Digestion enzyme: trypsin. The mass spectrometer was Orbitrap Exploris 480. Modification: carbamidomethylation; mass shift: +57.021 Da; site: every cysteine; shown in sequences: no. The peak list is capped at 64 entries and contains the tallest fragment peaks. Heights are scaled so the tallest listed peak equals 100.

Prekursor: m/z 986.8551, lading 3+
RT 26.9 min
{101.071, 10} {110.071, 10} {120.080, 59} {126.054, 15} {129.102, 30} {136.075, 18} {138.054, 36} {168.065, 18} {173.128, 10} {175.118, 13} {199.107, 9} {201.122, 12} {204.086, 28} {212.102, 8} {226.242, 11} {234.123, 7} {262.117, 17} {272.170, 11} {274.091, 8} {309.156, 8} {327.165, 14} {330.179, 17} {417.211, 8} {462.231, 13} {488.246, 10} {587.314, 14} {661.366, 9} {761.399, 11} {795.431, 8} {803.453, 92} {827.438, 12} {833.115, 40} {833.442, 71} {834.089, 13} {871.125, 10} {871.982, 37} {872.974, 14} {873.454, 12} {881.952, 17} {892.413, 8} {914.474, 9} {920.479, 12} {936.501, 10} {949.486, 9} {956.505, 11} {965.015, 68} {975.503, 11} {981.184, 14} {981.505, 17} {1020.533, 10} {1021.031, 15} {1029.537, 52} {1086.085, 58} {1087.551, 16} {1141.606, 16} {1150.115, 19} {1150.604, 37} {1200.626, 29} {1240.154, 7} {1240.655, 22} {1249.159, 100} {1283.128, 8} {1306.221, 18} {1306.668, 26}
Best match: LSFNPTQLEGEHPGPTLLLGQEATRPR, probability 0.99
Formula: C130H208N38O41
Precursor error: +2.6 ppm
Matched intensity: 59%
Bonds covered: 14 of 26
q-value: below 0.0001
Observed mass: 2957.543 Da
Stretches of unproven order: L1-S2, P13-L19, G20-R25
Peak labels:
- Imm-Q, 101.071
- Imm-H, 110.071
- Imm-F, 120.080
- a2, 173.128
- y1, 175.118
- int. PT, 199.107
- b2, 201.122
- int. NP, 212.102
- int. FN-CO, 234.123
- int. FN, 262.117
- y2, 272.170
- int. PTQ-H2O, 309.156
- int. PTQ, 327.165
- b3-H2O, 330.179
- b4, 462.231
- y15²⁺, 803.453
- y24³⁺, 871.125
- y16²⁺, 871.982
- y8, 914.474
- y17²⁺, 936.501
- y18-NH3²⁺, 956.505
- y18²⁺, 965.015
- precursor-NH3³⁺, 981.184
- y19-H2O²⁺, 1020.533
- y19-NH3²⁺, 1021.031
- y19²⁺, 1029.537
- y20²⁺, 1086.085
- y21-NH3²⁺, 1141.606
- y21²⁺, 1150.115
- y22²⁺, 1200.626
- y23-H2O²⁺, 1240.154
- y23-NH3²⁺, 1240.655
- y23²⁺, 1249.159